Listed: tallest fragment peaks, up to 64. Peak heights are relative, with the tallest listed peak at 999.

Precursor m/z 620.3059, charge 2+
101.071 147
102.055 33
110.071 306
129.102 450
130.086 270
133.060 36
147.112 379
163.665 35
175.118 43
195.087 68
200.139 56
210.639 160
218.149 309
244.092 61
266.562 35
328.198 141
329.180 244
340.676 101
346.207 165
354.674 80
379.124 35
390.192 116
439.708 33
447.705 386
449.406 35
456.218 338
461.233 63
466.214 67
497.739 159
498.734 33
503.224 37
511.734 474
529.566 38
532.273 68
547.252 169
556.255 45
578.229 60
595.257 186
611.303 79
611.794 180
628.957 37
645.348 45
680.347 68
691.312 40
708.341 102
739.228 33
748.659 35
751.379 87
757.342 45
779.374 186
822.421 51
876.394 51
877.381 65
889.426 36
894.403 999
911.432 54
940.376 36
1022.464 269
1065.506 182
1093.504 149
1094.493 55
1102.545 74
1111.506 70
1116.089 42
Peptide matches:
1) HGRDEIADQAK (99%)
Modified residues: none
Chemical formula: C50H82N18O19
Calculated mass: 1238.6004 Da
Error: -2.5 ppm
Explained intensity: 81%
Protein: Myosin-10-like (LOC116307794, A0A6P8J216)
Protein positions: 1654-1664
Fragment annotation: 101.071 imm. Q, 102.055 imm. E, 110.071 imm. H, 129.102 y1-H2O, 130.086 y1-NH3, 147.112 y1, 195.087 b2, 200.139 y2-H2O, 218.149 y2, 244.092 internal DQ, 328.198 y3-H2O, 329.180 y3-NH3, 346.207 y3, 354.674 b6 2+, 390.192 b7 2+, 447.705 b8 2+, 461.233 y4, 466.214 b4, 503.224 b9-NH3 2+, 511.734 b9 2+, 532.273 y5, 547.252 b10 2+, 578.229 b5-NH3, 595.257 b5, 611.303 p-H2O 2+, 611.794 p-NH3 2+, 645.348 y6, 680.347 a6, 691.312 b6-NH3, 708.341 b6, 751.379 a7, 779.374 b7, 876.394 b8-H2O, 877.381 b8-NH3, 889.426 y8, 894.403 b8, 1022.464 b9, 1065.506 a10, 1093.504 b10, 1102.545 y10

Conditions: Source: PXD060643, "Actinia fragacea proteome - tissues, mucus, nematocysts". organism=Actinia fragacea. Conditions of this sample: material: nematocysts; extract: SDT buffer protein extract, trypsin digest. Proteolysis was carried out with trypsin. Source instrument: Q Exactive HF.